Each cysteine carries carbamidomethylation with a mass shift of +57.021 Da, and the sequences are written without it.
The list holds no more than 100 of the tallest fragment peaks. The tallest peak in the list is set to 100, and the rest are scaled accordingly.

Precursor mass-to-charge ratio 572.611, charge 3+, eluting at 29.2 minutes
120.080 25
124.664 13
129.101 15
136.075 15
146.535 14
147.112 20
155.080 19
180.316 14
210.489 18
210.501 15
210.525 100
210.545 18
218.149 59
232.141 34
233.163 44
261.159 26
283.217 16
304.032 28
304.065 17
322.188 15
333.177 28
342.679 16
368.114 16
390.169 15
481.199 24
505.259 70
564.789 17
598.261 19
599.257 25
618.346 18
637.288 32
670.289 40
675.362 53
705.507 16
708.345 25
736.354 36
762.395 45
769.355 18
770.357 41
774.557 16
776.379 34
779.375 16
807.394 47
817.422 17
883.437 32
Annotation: 147.112 is y1; 218.149 is y2; 333.177 is y3; 505.259 is y5; 618.346 is y6; 675.362 is y7; 762.395 is y8; 481.199 is b4; 637.288 is b6; 736.354 is b7; 807.394 is b8; 129.101 is y1-H2O
Putative peptide: IDDHVGVAM[Oxidation]SGITADAK
How sure: 0.90
Monoisotopic mass: 1714.8196 Da | Explained intensity: 36% | Bonds covered: 11 of 16 | Source protein: Proteasome subunit alpha type 1, putative (TGME49_278050, S8ESW5) | Residues: 66-82 | Organism: Toxoplasma gondii | Neutral mass: 1714.811 Da

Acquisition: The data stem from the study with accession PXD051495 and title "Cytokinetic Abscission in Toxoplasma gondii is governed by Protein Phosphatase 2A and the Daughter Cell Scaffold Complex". The sample was taken from Toxoplasma gondii. Proteins were digested with trypsin. Instrument | Q Exactive HF.